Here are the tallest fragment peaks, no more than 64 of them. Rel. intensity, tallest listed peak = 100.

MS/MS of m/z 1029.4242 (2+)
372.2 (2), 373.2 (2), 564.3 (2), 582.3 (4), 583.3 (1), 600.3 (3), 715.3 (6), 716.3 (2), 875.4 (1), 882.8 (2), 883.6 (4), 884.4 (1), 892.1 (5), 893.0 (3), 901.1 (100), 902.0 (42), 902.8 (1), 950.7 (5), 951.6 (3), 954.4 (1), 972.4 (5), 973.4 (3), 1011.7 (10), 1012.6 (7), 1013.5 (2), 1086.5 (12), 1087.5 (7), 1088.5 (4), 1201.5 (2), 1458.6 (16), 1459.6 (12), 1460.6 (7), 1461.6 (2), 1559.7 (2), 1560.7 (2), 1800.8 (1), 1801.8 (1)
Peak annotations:
* 875.4 = y7
* 1086.5 = y9 +PN
* 1458.6 = y12 +PC[+57.0215]D
* 901.1 = y16 2+
* 950.7 = y17 2+ +V
* 600.3 = b7
* 582.3 = b7-H2O
* 954.4 = b10-H2O
* 583.3 = b7-H2O iso1
* 1087.5 = y9 iso1
* 1459.6 = y12 iso1
Sequences that fit:
* GTVPGSTPC[+57.0215]DPNSGSC[+71.0371]YC[+57.0215]K (35%)

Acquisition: Origin (species): Homo sapiens. 100 µg protein extract separated on 10% SDS-PAGE; each lane cut into 22 bands, in-gel trypsin digestion; label-free LC-MS/MS on LTQ or LTQ Orbitrap Velos. The sample: material: carotid atherosclerotic plaque tissue; clinical group: carotid atherosclerosis; method: SDS-PAGE in-gel tryptic digest, label-free LC-MS/MS; fraction: gel band 2. Proteins were digested with trypsin. MS2 fragmentation method: CID. Low-resolution MS/MS; allow 0.5 m/z on fragment masses.